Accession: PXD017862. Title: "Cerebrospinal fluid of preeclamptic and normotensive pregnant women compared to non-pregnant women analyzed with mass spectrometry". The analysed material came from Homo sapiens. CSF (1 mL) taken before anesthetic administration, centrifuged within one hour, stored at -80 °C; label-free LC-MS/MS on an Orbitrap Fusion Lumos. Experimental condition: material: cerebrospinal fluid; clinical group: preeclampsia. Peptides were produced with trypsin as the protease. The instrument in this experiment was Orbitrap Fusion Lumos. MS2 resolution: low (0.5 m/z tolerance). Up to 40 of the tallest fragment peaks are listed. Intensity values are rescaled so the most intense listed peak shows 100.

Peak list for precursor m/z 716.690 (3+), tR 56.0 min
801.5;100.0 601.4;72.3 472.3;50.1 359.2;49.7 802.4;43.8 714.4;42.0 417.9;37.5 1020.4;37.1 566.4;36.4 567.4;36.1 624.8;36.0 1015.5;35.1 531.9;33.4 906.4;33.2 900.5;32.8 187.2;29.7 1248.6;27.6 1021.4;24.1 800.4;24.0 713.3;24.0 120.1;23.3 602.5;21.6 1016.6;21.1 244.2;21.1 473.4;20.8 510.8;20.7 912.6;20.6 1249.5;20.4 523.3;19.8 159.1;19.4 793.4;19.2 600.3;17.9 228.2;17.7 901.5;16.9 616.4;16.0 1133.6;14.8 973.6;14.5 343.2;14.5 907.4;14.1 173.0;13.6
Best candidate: DAPDHQELNLDVSLQ(deam)LPSR
Reliability: fairly high
PTMs: deamidation on Q15 | Molecular formula: C91H146N26O34 | Calculated monoisotopic mass: 2147.0495 Da | Backbone bonds with an ion: 11 of 18 | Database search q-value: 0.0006 | Source protein: Complement C3 (C3, P01024) | Protein's organism: Homo sapiens
Peaks accounted for: [(359.2, "y3"), (472.3, "y4"), (601.4, "y5"), (714.4, "y6"), (801.5, "y7"), (900.5, "y8"), (1015.5, "y9"), (187.2, "b2"), (793.4, "b7"), (906.4, "b8"), (1020.4, "b9"), (510.8, "b9++"), (1133.6, "b10"), (1248.6, "b11"), (624.8, "b11++"), (244.2, "y2-H2O"), (159.1, "a2"), (473.4, "y4 isotope"), (602.5, "y5 isotope"), (802.4, "y7 isotope"), (901.5, "y8 isotope"), (907.4, "b8 isotope"), (1016.6, "y9 isotope"), (1021.4, "b9 isotope"), (1249.5, "b11 isotope")]